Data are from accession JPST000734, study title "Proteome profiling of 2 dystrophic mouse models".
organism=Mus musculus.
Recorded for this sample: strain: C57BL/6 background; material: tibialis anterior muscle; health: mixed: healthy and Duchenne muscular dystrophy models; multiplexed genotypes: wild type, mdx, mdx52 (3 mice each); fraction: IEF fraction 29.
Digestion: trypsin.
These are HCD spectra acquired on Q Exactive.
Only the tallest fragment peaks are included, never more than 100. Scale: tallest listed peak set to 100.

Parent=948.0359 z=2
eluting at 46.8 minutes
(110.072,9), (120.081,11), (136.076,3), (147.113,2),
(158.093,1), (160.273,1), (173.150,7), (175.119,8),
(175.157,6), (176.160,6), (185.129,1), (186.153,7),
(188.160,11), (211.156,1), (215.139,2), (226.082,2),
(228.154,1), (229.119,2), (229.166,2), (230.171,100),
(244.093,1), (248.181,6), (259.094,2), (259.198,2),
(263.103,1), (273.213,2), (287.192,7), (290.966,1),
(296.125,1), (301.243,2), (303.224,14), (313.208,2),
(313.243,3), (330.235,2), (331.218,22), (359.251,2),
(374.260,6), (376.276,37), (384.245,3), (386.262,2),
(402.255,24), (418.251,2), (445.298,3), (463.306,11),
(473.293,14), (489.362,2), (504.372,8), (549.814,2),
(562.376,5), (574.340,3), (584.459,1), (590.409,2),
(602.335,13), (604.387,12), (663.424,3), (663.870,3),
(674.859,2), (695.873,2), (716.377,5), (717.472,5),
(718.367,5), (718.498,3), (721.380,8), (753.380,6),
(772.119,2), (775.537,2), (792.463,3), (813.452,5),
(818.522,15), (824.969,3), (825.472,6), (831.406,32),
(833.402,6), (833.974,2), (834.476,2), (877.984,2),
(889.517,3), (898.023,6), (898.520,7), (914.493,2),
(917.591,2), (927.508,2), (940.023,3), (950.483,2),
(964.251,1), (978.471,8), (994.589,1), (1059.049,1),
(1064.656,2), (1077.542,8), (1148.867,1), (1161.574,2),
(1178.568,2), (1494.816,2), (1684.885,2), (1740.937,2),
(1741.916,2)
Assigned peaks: 376.276 -> y1 | 604.387 -> y2 | 717.472 -> y3 | 818.522 -> y4 | 917.591 -> y5 | 1064.656 -> y6 | 331.218 -> b1 | 402.255 -> b2 | 473.293 -> b3 | 602.335 -> b4 | 716.377 -> b5 | 831.406 -> b6 | 978.471 -> b7 | 1077.542 -> b8 | 359.251 -> y1-NH3 | 384.245 -> b2-H2O | 1161.574 -> b9-NH3 | 303.224 -> a1 | 374.260 -> a2 | 445.298 -> a3 | 574.340 -> a4 | 950.483 -> a7 | 215.139 -> internal TL | 226.082 -> internal EN-H2O | 244.093 -> internal EN | 263.103 -> internal DF | 120.081 -> imm. F | 230.171 -> intact tag
Proposed peptides:
* (tmt)-TAAENDFVTLK(succ)K(tmt) (fairly confident)
Molecular formula: C79[13C]8H141N17[15N]2O27
Monoisotopic mass: 1894.0453 Da
Mass error: +6.3 ppm
From protein: Keratin, type II cytoskeletal 2 epidermal (KRT2, P35908)
Location: 276-287
Measured neutral mass: 1894.057 Da